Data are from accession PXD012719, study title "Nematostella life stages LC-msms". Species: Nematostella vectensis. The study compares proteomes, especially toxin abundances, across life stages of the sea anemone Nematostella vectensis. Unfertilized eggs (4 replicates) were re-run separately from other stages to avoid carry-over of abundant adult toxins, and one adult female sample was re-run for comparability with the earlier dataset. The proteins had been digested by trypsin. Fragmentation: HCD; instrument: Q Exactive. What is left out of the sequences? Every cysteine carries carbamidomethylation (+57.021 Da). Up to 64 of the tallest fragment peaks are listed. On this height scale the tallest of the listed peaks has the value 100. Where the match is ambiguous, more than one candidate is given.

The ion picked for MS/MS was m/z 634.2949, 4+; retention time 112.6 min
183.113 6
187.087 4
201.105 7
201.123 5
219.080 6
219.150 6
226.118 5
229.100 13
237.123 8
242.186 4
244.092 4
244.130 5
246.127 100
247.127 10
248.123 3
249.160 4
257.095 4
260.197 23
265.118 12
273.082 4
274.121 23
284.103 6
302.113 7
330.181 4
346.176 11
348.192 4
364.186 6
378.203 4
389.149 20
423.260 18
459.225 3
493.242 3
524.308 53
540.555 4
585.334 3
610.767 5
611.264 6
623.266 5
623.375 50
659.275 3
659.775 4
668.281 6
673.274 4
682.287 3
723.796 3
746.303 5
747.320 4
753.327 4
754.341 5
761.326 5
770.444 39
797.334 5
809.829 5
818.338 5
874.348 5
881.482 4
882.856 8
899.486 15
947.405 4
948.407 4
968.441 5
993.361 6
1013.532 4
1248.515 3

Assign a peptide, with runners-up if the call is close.
- CIDMDKDDKVDWNEFVTYLK (prob. 99%)

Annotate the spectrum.
| m/z | ion |
|---|---|
| 246.13 | a2 |
| 524.31 | y4 |
| 623.38 | y5 |
| 770.44 | y6 |
| 274.12 | b2 |
| 260.20 | y2 |
| 389.15 | b3 |
| 423.26 | y3 |
| 899.49 | y7 |
| 265.12 | int TY |
| 346.18 | int VTY-H2O |
| 237.12 | int TY-CO |
| 882.86 | b14++ |
| 302.11 | int DW |
| 183.11 | int VT-H2O |
| 364.19 | int VTY |
| 611.26 | b10++ 13C |
| 668.28 | b11++ |
| 993.36 | b8 |
| 809.83 | b13-NH3++ |
| 761.33 | b12++ |
| 818.34 | b13++ |
| 874.35 | b14-NH3++ |
| 610.77 | b10++ |
| 201.12 | int VT |
| 244.13 | int DK |
| 881.48 | y7-H2O |
| 242.19 | y2-H2O |
| 330.18 | int FVT-H2O |
| 378.20 | int TYL |
| 1013.53 | y8 |
| 244.09 | int NE |
| 348.19 | int FVT |
| 659.78 | b11-H2O++ 13C |
| 659.28 | b11-H2O++ |

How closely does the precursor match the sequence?
Referenced to the computed m/z of 634.2949, the error is 0.0 ppm.